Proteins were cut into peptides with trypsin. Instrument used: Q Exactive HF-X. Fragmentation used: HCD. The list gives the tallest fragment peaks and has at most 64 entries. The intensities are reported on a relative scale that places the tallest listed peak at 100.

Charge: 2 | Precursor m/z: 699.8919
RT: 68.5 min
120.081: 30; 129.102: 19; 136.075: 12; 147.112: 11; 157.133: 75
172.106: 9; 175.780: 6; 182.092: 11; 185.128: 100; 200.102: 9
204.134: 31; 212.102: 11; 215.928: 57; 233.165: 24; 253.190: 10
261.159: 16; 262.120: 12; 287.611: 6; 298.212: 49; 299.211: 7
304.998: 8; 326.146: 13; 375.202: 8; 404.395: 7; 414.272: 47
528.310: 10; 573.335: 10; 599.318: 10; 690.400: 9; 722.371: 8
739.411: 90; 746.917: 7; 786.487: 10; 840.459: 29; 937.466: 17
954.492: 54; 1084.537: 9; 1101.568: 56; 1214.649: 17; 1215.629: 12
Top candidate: AIIFNTPNNPLGK, 0.99
Modifications: none
Chemical formula: C64H103N17O18
Calculated mass: 1397.7667 Da
Matched intensity: 79%
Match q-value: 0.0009
Neutral mass: 1397.769 Da
Order not fixed by the main ion series: A1-I2, P7-N8, P10-L11
Fragment annotation:
- F immonium, 120.081
- y1-H2O, 129.102
- y1, 147.112
- a2, 157.133
- b2, 185.128
- y2, 204.134
- internal PN, 212.102
- internal IF-CO, 233.165
- internal IF, 261.159
- internal FN, 262.120
- b3, 298.212
- internal PNN, 326.146
- internal IFN, 375.202
- y4, 414.272
- y5, 528.310
- y11-NH3²⁺, 599.318
- y7, 739.411
- y8, 840.459
- y9-NH3, 937.466
- y9, 954.492
- y10-NH3, 1084.537
- y10, 1101.568
- y11, 1214.649